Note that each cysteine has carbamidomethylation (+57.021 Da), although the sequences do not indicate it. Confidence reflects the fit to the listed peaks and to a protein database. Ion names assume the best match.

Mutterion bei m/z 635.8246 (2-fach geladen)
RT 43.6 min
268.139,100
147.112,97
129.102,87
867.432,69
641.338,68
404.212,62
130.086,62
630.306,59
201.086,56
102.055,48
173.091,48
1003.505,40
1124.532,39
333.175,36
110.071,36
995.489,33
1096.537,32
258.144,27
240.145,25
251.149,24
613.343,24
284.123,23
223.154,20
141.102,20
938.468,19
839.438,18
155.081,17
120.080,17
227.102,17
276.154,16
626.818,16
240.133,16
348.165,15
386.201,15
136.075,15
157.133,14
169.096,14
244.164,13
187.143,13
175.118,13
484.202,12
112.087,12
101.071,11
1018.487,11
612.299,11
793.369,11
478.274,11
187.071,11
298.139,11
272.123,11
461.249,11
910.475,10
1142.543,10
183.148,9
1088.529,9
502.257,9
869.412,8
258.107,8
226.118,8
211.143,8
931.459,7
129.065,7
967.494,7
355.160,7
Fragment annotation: y1+ (147.112); y2+ (276.154); y3+ (333.175); y4+ (404.212); y6+ (630.306); y7+ (793.369); y9+ (1003.505); y9++ (502.257); b2+ (268.139); b4+ (478.274); b5+ (641.338); b7+ (867.432); b8+ (938.468); b9+ (995.489); b10+ (1124.532); y1-H2O+ (129.102); y1-NH3+ (130.086); y2-H2O+ (258.144); y4-H2O+ (386.201); y6-H2O+ (612.299); b3-NH3+ (348.165); b4-NH3+ (461.249); a2+ (240.145); a5+ (613.343); a7+ (839.438); a8+ (910.475); a9+ (967.494); a10+ (1096.537); parent-H2O++ (626.818); int(AG) (129.065); int(EA-CO) (173.091); int(PL-CO) (183.148); int(GE) (187.071); int(EA) (201.086); int(PL) (211.143); int(PE) (227.102); int(EAG) (258.107); int(PEA) (298.139); int(PEAG) (355.160); int(PEAGE) (484.202); immonium Q (101.071); immonium E (102.055); immonium R-NH3 (112.087); immonium Y (136.075)
Peptide call: [Gln->pyro-Glu]-QRPLYPEAGEK
Estimated probability: 99%
PTMs: cyclisation to pyroglutamate on the N-terminus | Formula: C57H87N15O18 | Calculated monoisotopic mass: 1269.6354 Da | Intensity explained: 81% | Bonds covered: 7 of 10 | Source protein: Cell division control protein 42 homolog (cdc42l, A0A671YAL5) | Location: 134-144 | Neutral mass: 1269.635 Da | Residues the ladder does not order: Q1-R2, P3-L4, P6-E7

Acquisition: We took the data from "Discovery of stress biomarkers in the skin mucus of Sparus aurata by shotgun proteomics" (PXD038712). In terms of species, the sample is from Sparus aurata. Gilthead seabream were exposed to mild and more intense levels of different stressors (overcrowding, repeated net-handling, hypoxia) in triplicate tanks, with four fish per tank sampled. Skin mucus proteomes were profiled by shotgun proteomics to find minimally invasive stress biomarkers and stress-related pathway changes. Sample details: material: skin mucus; treatment: repeated net-handling. The protease used was trypsin. The mass spectrometer was Q Exactive.